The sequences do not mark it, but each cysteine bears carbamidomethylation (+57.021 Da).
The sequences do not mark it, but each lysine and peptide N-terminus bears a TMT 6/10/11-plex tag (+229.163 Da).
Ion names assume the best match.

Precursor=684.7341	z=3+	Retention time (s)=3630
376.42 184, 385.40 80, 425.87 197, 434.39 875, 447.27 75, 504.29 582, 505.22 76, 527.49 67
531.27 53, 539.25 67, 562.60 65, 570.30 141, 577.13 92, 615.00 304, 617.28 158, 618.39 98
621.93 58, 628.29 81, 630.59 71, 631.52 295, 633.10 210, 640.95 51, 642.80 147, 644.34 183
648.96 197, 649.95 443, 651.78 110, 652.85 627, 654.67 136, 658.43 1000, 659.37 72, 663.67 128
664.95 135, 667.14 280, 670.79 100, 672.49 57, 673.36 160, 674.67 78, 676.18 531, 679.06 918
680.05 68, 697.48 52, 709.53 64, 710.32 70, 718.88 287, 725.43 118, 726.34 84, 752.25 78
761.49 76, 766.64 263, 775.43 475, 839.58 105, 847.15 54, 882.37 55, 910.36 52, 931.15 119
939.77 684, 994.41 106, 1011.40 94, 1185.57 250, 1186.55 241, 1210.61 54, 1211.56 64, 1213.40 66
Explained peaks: y5 at 531.27, y11 at 1185.57, b5^2 at 434.39, b7^2 +SV at 527.49, b8^2 +V at 577.13, b10^2 +LQ at 697.48, b11^2 +Q at 761.49, b15^2 at 939.77, a5 at 839.58, p-18^3 at 679.06
Peptide: RRPLDSVVLQQGLADR (prob. 0.98)
Calculated mass: 2051.1803 Da
Precursor mass error: +0.1 ppm
Cleavages seen: 6 of 15
Measured neutral mass: 2051.180 Da
Order not fixed by the main ion series: R1-D5, S6-V7, L9-Q10, G12-D15

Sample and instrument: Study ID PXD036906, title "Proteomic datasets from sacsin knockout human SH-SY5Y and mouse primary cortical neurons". Sample from Mus musculus. Proteins were digested with trypsin. The experiment used CID for fragmentation. Fragment tolerance: 0.5 m/z.